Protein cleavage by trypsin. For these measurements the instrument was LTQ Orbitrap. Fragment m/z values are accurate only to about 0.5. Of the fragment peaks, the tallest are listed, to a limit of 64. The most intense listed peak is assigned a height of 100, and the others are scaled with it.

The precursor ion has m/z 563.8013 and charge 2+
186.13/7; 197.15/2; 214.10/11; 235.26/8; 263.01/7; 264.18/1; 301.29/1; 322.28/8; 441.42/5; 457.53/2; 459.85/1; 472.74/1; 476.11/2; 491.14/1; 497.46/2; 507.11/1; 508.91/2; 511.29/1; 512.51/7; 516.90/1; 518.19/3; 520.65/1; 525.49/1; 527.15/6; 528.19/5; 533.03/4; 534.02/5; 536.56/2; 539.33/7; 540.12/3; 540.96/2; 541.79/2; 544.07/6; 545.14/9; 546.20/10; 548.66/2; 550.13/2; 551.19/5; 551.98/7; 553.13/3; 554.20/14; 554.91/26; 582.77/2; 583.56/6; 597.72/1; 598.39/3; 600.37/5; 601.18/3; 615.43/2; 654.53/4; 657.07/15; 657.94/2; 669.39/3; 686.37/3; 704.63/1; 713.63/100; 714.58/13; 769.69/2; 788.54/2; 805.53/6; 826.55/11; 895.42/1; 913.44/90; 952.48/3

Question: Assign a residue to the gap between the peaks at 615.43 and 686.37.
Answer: Taking the difference yields 70.94, in agreement with alanine (A), residue mass 71.04.

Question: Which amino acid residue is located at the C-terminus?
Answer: R, arginine.

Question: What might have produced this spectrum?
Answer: NVSGDAAALFR[Label:13C(6)] [0.99]

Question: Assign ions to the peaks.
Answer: 186.13 a2 | 214.10 b2 | 441.42 y3 | 512.51 y4 | 527.15 b6-NH3 | 554.91 p-H2O²⁺ | 583.56 y5 | 598.39 b7-NH3 | 615.43 b7 | 654.53 y6 | 669.39 b8-NH3 | 686.37 b8 | 826.55 y8 | 913.44 y9

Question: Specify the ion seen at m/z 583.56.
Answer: The ion at m/z 583.56 is y5, corresponding to the last 5 residues (AALFR), charge 1+.

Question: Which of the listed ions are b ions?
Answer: b2, b7 and b8.

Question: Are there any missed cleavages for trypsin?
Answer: Zero missed sites.